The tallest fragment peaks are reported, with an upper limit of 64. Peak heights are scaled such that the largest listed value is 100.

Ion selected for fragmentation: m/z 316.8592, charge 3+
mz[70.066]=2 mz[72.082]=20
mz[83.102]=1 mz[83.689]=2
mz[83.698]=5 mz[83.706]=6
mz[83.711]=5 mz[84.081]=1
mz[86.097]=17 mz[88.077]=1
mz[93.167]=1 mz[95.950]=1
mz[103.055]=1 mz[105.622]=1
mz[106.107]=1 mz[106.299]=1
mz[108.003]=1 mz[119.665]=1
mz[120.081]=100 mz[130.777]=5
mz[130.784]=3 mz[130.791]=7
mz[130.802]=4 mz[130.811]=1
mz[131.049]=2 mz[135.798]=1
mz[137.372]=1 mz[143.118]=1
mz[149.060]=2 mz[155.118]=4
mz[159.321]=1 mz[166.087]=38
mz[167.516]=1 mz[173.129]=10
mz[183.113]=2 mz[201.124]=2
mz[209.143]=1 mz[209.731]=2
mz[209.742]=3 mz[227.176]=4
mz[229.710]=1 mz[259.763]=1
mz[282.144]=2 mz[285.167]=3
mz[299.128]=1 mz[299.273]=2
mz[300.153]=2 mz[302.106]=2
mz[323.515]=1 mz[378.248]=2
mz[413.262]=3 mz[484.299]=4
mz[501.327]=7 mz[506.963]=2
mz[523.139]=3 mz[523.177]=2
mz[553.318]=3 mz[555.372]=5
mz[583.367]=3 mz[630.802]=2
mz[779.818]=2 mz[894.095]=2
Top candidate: RQKAVSLF (prob. 95%)
Modified residues: none
Formula: C43H73N13O11
Theoretical neutral mass: 947.5553 Da
Mass error: +0.5 ppm
Explained intensity: 65%
Bond coverage: 5 of 7
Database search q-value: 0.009
Protein: Interferon alpha-inducible protein 6 (IFI6, P09912)
Protein's organism: Homo sapiens
Measured neutral mass: 947.556 Da
Residues whose order the peaks leave open: R1-Q2, S6-L7
What each peak is:
y1 +F	166.087
b2 +RQ	285.167
b3 +K	413.262
b4 +A	484.299
b5 +V	583.367
a5	555.372
int(SL-CO)	173.129
int(SL-H2O)	183.113
int(SL)	201.124
imm. V	72.082
imm. K-NH3	84.081
imm. L/I	86.097
imm. F	120.081

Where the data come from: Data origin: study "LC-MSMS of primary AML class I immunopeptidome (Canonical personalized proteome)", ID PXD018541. Sample organism: Homo sapiens. Experimental condition: material: leukemic blasts; clinical group: acute myeloid leukemia; extract: MHC class I peptides. The peptides under study were measured in the absence of a protease digestion step. The mass spectrometer used for acquisition was Q Exactive HF.